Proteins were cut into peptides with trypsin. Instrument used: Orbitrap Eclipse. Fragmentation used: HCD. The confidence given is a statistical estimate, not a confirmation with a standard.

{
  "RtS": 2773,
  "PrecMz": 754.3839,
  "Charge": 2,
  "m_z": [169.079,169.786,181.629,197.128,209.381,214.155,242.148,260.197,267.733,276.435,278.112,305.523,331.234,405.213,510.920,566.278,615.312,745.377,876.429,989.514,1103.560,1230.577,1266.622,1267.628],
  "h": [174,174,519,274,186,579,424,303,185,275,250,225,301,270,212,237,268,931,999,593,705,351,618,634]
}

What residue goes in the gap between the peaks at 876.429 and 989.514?
The gap is 113.085, which matches leucine or isoleucine (L/I), residue mass 113.084.

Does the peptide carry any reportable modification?
Negative.

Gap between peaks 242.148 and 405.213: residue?
Spacing 163.065 -> tyrosine (Y), residue mass 163.063.

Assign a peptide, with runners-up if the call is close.
QLYNLDDDSIALK
Probability correct: 99%
Competing matches: none

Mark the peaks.
a(2) 214.155, b(2) 242.148, y(2) 260.197, int(YN) 278.112, y(3) 331.234, b(3) 405.213, b(5)-NH3 615.312, p-H2O^2 745.377, y(8) 876.429, y(9) 989.514, y(10) 1103.560, y(11) 1266.622, y(11) isotope 1267.628

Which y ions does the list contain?
y2, y3, y8, y9, y10 and y11.